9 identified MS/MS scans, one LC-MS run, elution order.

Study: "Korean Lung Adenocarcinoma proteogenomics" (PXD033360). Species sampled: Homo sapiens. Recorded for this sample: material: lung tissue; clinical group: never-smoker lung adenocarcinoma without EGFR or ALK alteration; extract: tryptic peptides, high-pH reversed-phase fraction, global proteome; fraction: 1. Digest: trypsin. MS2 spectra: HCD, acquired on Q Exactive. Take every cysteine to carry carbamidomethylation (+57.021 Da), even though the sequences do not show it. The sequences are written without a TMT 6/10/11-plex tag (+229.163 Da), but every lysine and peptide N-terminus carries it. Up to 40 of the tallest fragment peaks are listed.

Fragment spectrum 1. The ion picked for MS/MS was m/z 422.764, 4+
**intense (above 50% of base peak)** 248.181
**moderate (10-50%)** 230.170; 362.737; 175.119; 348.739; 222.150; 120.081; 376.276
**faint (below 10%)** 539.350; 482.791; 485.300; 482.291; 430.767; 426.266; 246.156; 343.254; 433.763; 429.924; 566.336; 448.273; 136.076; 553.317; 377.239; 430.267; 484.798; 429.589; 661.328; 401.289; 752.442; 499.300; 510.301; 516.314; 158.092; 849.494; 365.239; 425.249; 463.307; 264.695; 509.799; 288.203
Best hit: GRLPAPPPRDLLR selected as M+1 [0.99]
Formula: C73[13C]4H132N23[15N]O18 | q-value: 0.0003 | Source protein: V-type proton ATPase 116 kDa subunit a 3 (TCIRG1, Q13488) | Neutral mass: 1687.027 Da (M+1 peak)
Annotated peaks:
230.170 cleaved tag
362.737 b5^2
175.119 y1
222.150 b2^2
539.350 b3-NH3
482.791 y8^2+i
482.291 y8^2
426.266 b2-NH3
433.763 y7^2
429.924 b10^3+i
566.336 y10^2
429.589 b10^3
401.289 y3
752.442 y6-NH3
516.314 y4
158.092 y1-NH3
849.494 y7-NH3
425.249 y7-NH3^2
288.203 y2

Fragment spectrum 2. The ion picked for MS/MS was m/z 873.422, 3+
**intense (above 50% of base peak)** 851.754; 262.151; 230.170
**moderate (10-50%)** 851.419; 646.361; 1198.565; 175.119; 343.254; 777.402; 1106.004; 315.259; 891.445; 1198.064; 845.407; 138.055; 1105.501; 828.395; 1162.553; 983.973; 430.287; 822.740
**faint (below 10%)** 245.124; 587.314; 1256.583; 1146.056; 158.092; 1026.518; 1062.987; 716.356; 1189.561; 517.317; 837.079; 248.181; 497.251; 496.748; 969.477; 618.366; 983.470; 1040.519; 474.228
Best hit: LSSEMNTSTVNSAREELM(ox)ESR selected as M+2 [0.90]
Formula: C101[13C]4H179N30[15N]O42S2 | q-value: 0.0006 | Source protein: Lamin-B1 (LMNB1, P20700) | Neutral mass: 2617.244 Da (M+2 peak)
Annotated peaks:
851.754 precursor-CH4SO^3+i
262.151 y2
230.170 cleaved tag
851.419 precursor-CH4SO^3
646.361 b4
175.119 y1
343.254 b1
777.402 b5
315.259 a1
891.445 b6
1162.553 b9-H2O
983.973 b16^2+i
430.287 b2
245.124 y2-NH3
587.314 y5-CH4SO
158.092 y1-NH3
716.356 y6-CH4SO
517.317 b3
618.366 a4
983.470 b16^2
474.228 y4-CH4SO

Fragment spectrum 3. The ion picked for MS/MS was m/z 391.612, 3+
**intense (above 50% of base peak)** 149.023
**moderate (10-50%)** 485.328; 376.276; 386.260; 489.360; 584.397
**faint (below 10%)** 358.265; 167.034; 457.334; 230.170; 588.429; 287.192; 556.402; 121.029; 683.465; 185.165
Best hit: GVVVVIK selected as M+1 [0.99]
Formula: C50[13C]8H104N10[15N]2O12 | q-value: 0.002 | Source protein: Large ribosomal subunit protein eL28 (RPL28, P46779) | Neutral mass: 1171.814 Da (M+1 peak)
Annotated peaks:
485.328 b3
376.276 y1
386.260 b2
489.360 y2
584.397 b4
358.265 a2
457.334 a3
230.170 cleaved tag
588.429 y3
287.192 b1
556.402 a4
683.465 b5

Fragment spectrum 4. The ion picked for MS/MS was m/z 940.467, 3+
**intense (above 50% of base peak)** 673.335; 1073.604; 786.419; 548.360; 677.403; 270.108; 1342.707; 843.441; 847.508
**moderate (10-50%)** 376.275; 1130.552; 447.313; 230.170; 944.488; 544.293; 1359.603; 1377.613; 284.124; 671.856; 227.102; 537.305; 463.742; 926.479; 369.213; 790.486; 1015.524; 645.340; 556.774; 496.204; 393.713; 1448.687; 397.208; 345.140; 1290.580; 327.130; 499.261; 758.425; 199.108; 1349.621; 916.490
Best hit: EGQELGTADCSVPGDPEGLETAK selected as M+1 [0.99]
Formula: C112[13C]8H194N28[15N]2O45S | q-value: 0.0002 | Source protein: Breast carcinoma-amplified sequence 1 (BCAS1, O75363) | Neutral mass: 2818.379 Da (M+1 peak)
Annotated peaks:
673.335 b4
1073.604 y8
786.419 b5
548.360 y3
677.403 y4
270.108 internal PGD
1342.707 y11
843.441 b6
847.508 y6
376.275 y1
1130.552 b9
447.313 y2
230.170 cleaved tag
944.488 b7
544.293 b3
1359.603 b11-H2O
1377.613 b11
284.124 internal PEG
671.856 y11^2
227.102 internal PE
537.305 y8^2
926.479 b7-H2O
790.486 y5
1015.524 b8
645.340 a4
496.204 internal PGDPE
397.208 internal PEGL
345.140 internal GTAD
1290.580 b10
758.425 a5
199.108 internal PE-CO
1349.621 a11
916.490 a7

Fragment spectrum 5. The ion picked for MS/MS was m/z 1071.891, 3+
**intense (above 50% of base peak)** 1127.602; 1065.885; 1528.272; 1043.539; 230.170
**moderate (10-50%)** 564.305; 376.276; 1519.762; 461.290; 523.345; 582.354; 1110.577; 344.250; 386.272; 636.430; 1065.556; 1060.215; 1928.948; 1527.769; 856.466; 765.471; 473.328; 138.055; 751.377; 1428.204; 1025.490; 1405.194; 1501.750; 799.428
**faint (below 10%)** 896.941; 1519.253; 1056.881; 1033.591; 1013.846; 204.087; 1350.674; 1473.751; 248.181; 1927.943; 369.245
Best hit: RQTSGGPVDASSEYQQELERELFK selected as M+1 [0.90]
Formula: C133[13C]8H224N36[15N]2O47 | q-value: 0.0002 | Source protein: ATP synthase peripheral stalk subunit F6, mitochondrial (ATP5PF, P18859) | Neutral mass: 3212.651 Da (M+1 peak)
Annotated peaks:
1127.602 b9
1065.885 precursor-NH3^3
1043.539 y15^2
230.170 cleaved tag
564.305 b9^2
376.276 y1
461.290 y5^2
523.345 y2
582.354 y7^2
1110.577 b9-NH3
386.272 b1
636.430 y3
1065.556 precursor-H2O^3
856.466 y11^2
765.471 y4
751.377 b13^2
1025.490 b17^2
1405.194 y23-H2O^2
1501.750 b13
799.428 b6-NH3
896.941 b15^2
1033.591 y6-NH3
1473.751 a13

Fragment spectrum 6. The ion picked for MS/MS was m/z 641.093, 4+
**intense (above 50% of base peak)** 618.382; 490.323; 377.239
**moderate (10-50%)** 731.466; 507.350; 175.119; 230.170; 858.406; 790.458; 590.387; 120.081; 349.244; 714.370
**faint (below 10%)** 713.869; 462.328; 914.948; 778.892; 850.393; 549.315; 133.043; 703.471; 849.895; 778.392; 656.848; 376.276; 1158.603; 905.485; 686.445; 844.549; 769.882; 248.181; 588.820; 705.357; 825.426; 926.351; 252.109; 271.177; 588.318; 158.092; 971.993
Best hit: FLQLLCENHNRDLQNFLR selected as M+2 [0.99]
Formula: C110[13C]4H180N33[15N]O31S | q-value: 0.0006 | Neutral mass: 2560.343 Da (M+2 peak)
Annotated peaks:
618.382 b3
490.323 b2
377.239 b1
731.466 b4
175.119 y1
230.170 cleaved tag
858.406 y13^2
790.458 y6
590.387 a3
120.081 Imm-F
349.244 a1
714.370 y11^2+i
713.869 y11^2
462.328 a2
914.948 y14^2
778.892 y12^2+i
850.393 y13-NH3^2+i
549.315 y4
133.043 Imm-C(cam)
703.471 a4
849.895 y13-NH3^2
778.392 y12^2
656.848 y10^2
1158.603 y9-NH3
905.485 y7
844.549 b5
769.882 y12-NH3^2
588.820 y9^2+i
705.357 y11-NH3^2
252.109 internal NH
271.177 y2-NH3
588.318 y9^2
158.092 y1-NH3

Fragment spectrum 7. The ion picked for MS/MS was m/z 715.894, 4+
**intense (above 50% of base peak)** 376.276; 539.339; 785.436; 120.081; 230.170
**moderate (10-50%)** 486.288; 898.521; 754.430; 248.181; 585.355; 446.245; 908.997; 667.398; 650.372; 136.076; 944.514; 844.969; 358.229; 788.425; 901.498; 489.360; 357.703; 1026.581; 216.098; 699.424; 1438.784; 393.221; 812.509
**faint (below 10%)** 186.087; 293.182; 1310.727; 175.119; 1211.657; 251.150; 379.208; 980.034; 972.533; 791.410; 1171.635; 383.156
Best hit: QQVEALQGQVQHLQAAFSQYK selected as M+1 [0.99]
Formula: C122[13C]8H205N33[15N]2O37 | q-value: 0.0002 | Source protein: Pulmonary surfactant-associated protein D (SFTPD, P35247) | Neutral mass: 2859.547 Da (M+1 peak)
Annotated peaks:
376.276 y1
539.339 y2
785.436 b5
120.081 Imm-F
230.170 cleaved tag
486.288 b2
898.521 b6
754.430 y4
585.355 b3
908.997 b14^2
667.398 y3
650.372 y3-NH3
136.076 Imm-Y
944.514 b15^2
844.969 b13^2
358.229 b1
788.425 b12^2
901.498 y5
1026.581 b7
216.098 internal SQ
1438.784 b11
186.087 internal QG
1310.727 b10
1211.657 b9
251.150 internal HL
379.208 internal QHL
980.034 b16^2
972.533 y6
1171.635 y8

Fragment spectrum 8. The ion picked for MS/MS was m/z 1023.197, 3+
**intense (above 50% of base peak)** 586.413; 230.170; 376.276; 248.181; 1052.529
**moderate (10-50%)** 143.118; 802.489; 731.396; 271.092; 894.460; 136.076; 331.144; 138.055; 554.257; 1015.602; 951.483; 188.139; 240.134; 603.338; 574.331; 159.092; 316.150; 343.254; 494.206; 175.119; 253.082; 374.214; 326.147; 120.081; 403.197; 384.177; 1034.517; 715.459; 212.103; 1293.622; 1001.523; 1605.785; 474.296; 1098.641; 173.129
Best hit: LMEQYGTPNNIDIWM(ox)GGVSEPLK selected as M+1 [0.95]
Formula: C131[13C]8H218N30[15N]2O41S2 | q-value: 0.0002 | Source protein: Myeloperoxidase (MPO, P05164) | Neutral mass: 3066.569 Da (M+1 peak)
Annotated peaks:
586.413 y3
230.170 cleaved tag
376.276 y1
1052.529 b7
802.489 y5
731.396 b4
894.460 b5
136.076 Imm-Y
554.257 internal PNNID
1015.602 y8
951.483 b6
603.338 b3
159.092 Imm-W
316.150 internal VSE
343.254 b1
326.147 internal PNN
1034.517 b7-H2O
715.459 y4
212.103 internal PN
1001.523 precursor-CH4SO^3
1605.785 b12
474.296 b2
1098.641 y9-CH4SO

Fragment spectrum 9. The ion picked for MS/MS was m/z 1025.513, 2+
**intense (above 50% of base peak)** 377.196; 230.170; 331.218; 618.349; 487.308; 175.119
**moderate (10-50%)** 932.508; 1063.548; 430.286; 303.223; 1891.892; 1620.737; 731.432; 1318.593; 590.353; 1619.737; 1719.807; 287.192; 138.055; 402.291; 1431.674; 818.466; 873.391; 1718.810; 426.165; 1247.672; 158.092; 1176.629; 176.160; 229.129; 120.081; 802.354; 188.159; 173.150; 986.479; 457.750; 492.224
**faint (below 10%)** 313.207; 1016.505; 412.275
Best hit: TVGMLSNMIAFYDMAR selected as M+1 [0.99]
Formula: C87[13C]4H146N21[15N]O25S3 | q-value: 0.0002 | Source protein: V-type proton ATPase catalytic subunit A (ATP6V1A, P38606) | Neutral mass: 2049.011 Da (M+1 peak)
Annotated peaks:
377.196 y3
230.170 cleaved tag
331.218 b1
618.349 b4
487.308 b3
175.119 y1
932.508 b7
1063.548 b8
430.286 b2
303.223 a1
1620.737 y14+i
731.432 b5
1318.593 y11
590.353 a4
1619.737 y14
1719.807 y15+i
402.291 a2
1431.674 y12
818.466 b6
873.391 y7
1718.810 y15
426.165 internal FYD
1247.672 b10
158.092 y1-NH3
1176.629 b9
229.129 y2-NH3
120.081 Imm-F
802.354 y6
986.479 y8
492.224 y4
1016.505 precursor-NH3^2
412.275 b2-H2O